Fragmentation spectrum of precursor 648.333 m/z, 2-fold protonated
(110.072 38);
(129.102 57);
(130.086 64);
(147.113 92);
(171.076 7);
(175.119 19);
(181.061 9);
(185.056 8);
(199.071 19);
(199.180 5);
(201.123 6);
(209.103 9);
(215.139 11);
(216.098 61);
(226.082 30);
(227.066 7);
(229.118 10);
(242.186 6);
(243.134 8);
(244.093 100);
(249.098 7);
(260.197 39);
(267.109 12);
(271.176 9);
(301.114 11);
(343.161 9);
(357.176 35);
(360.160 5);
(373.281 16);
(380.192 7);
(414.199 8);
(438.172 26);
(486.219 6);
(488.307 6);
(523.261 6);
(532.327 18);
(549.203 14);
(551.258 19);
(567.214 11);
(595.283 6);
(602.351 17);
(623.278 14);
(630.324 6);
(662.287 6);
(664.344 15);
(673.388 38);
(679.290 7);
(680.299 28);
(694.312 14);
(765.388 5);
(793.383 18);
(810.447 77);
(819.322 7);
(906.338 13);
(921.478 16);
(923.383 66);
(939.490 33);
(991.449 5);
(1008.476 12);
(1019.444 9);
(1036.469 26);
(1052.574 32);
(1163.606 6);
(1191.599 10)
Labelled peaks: y(1) 147.113 | y(2) 260.197 | y(3) 373.281 | y(4) 488.307 | y(5) 602.351 | y(6) 673.388 | y(7) 810.447 | y(8) 939.490 | y(9) 1052.574 | b(2) 244.093 | b(3) 357.176 | b(4) 486.219 | b(5) 623.278 | b(6) 694.312 | b(8) 923.383 | b(9) 1036.469 | y(1)-18 129.102 | y(1)-17 130.086 | y(2)-18 242.186 | y(8)-18 921.478 | y(10)-18 1163.606 | b(2)-18 226.082 | b(2)-17 227.066 | b(9)-17 1019.444 | a(2) 216.098 | a(5) 595.283 | a(9) 1008.476 | int(DL-28) 201.123 | int(HA) 209.103 | int(EL-28) 215.139 | int(DL) 229.118 | int(EL) 243.134 | int(EH-18) 249.098 | int(EH) 267.109 | int(AND) 301.114 | int(NDL) 343.161 | int(LEH) 380.192 | int(ANDL) 414.199 | int(HAND) 438.172 | immonium H 110.072
Proposed peptide: NELEHANDLLK, very high
Modifications: none; Elemental formula: C55H90N16O20; Share of listed intensity explained: 80%; Backbone bonds with an ion: 9 of 10; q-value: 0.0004; Precursor neutral mass: 1294.651 Da; Order not shown by the fragments: N1-E2

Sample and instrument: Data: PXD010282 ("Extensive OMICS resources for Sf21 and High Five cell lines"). Organisms in this study: Spodoptera frugiperda and Trichoplusia ni. The sample: strain: Sf21; material: cells; extract: tryptic peptides, high pH reversed-phase prefractionated; method: MaxQuant Andromeda peak list, HCD FTMS. The digest was prepared with trypsin. Charge deconvolution was applied to those fragments whose charge was readable.